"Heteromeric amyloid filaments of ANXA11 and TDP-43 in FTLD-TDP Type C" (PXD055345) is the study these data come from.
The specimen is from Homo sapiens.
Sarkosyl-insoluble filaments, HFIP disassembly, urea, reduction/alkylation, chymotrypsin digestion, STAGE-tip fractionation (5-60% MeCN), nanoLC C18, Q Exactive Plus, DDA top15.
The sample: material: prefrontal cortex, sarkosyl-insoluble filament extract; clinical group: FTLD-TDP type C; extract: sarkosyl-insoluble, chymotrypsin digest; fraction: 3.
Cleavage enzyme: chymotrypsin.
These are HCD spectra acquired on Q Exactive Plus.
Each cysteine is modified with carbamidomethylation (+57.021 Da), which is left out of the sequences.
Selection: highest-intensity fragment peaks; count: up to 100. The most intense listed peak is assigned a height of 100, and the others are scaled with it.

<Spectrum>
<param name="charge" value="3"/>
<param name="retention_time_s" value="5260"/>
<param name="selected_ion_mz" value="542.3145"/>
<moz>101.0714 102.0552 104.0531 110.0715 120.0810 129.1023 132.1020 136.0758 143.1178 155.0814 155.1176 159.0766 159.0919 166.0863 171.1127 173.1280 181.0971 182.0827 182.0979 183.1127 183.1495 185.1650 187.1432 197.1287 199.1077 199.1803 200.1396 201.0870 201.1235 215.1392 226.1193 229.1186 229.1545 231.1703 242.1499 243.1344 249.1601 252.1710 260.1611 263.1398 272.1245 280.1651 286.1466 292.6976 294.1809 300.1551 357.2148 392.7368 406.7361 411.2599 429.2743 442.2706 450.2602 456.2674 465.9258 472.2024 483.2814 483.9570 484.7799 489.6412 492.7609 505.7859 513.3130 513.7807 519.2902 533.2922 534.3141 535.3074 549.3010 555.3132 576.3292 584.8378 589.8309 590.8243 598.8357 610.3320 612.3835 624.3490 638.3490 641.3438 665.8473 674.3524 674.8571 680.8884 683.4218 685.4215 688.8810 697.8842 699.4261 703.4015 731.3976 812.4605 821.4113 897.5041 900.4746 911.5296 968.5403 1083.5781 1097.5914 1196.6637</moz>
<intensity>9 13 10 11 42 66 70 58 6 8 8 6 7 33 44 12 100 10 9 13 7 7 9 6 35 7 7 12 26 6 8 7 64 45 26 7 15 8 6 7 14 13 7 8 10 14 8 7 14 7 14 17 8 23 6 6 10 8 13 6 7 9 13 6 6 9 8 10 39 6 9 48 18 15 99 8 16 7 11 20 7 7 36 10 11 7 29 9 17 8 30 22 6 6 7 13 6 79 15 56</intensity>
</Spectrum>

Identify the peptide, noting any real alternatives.
REKVVAEVGDIPTVL
How sure: 99%

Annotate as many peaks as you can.
y(1) 132.1020; y(2) 231.1703; y(4) 429.2743; b(4) 513.3130; b(5) 612.3835; b(6) 683.4218; b(7) 812.4605; b(7)^2 406.7361; b(8) 911.5296; b(8)^2 456.2674; b(9)^2 484.7799; b(10) 1083.5781; b(11) 1196.6637; b(11)^2 598.8357; b(13)^2 697.8842; y(4)-H2O 411.2599; b(10)-H2O^2 533.2922; b(11)-H2O^2 589.8309; b(12)-H2O^2 638.3490; b(13)-H2O^2 688.8810; internal VGD 272.1245; internal VAE 300.1551; internal EKV 357.2148; E immonium 102.0552